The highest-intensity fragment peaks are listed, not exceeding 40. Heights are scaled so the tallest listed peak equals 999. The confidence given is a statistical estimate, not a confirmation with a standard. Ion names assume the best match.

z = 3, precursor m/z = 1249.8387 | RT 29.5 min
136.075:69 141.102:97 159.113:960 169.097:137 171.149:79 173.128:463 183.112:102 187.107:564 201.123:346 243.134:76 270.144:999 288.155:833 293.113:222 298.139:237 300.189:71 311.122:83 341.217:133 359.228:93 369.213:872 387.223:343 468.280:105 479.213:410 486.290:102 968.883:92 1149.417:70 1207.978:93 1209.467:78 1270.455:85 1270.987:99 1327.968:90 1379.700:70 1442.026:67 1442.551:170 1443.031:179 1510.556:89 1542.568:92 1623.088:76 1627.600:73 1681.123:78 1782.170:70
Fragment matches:
311.122  y2
479.213  y4
1627.600  y15
1207.978  y22++
1681.123  y30++
187.107  b2
288.155  b3
387.223  b4
486.290  b5
293.113  y2-H2O
169.097  b2-H2O
270.144  b3-H2O
369.213  b4-H2O
468.280  b5-H2O
159.113  a2
359.228  a4
173.128  int VT-CO
183.112  int VT-H2O
201.123  int VT
298.139  int PAE
300.189  int VTV
136.075  imm. Y
Candidate peptides:
- SVTVVEDDEDEDGDDLLHHHHGSHC[+57.0215]SSSGDPAEY [0.90]
PTMs: carbamidomethylation on C25
Molecular formula: C152H219N45O65S
Backbone bonds with an ion: 8 of 33
Protein's organism: Homo sapiens
Observed mass: 3746.494 Da

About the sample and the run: The sample was prepared from Homo sapiens. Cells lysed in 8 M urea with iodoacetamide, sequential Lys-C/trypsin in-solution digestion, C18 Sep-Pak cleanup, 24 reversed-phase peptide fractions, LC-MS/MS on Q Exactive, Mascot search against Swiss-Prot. The sample: run type: fraction series; strain: HCCLM3; material: cells; health: hepatocellular carcinoma; method: Q Exactive, data-dependent LC-MS/MS. How were the ions fragmented? By HCD.